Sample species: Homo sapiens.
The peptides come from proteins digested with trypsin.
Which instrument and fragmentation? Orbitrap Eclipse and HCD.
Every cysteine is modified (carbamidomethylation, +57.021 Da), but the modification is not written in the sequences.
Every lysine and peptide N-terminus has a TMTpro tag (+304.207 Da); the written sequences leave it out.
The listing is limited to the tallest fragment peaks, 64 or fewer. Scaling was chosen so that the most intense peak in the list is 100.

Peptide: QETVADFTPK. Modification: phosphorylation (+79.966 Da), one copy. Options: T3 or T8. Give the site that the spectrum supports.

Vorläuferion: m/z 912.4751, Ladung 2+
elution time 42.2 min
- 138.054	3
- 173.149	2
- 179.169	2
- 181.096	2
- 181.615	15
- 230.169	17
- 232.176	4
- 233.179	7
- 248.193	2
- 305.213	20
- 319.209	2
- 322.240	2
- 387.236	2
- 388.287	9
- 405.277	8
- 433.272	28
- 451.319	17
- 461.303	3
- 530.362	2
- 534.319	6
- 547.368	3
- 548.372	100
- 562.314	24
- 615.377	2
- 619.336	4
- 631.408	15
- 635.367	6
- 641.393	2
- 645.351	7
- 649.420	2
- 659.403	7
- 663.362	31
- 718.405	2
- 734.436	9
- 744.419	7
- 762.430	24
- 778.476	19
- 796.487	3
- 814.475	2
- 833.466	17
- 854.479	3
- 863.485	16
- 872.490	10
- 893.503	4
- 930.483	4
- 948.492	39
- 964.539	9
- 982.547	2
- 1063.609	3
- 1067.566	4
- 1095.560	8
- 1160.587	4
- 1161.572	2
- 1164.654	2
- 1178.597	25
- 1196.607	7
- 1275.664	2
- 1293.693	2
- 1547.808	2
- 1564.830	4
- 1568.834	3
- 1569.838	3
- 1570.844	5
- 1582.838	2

The site turns out to be T8: QETVADFT[Phospho]PK. The ions b3 at 663.362, b4 at 762.430 and b6 at 948.492 fit T8 and not T3.

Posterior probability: 99%
Peak assignments: 548.372: y2 | 948.492: b6 | 663.362: b3 | 433.272: b1 | 1178.597: b8-H3PO4 | 562.314: b2 | 762.430: b4 | 305.213: intact tag | 778.476: y4-H3PO4 | 833.466: b5 | 451.319: y1 | 863.485: precursor-H3PO4²⁺ | 631.408: y3-H3PO4 | 964.539: y6-H3PO4 | 734.436: a4 | 1095.560: b7 | 405.277: a1 | 645.351: b3-H2O | 744.419: b4-H2O | 534.319: a2 | 635.367: a3 | 893.503: y5-H3PO4 | 1067.566: a7 | 930.483: b6-H2O | 1063.609: y7-H3PO4 | 1164.654: y8-H3PO4 | 1293.693: y9-H3PO4 | 530.362: y2-H2O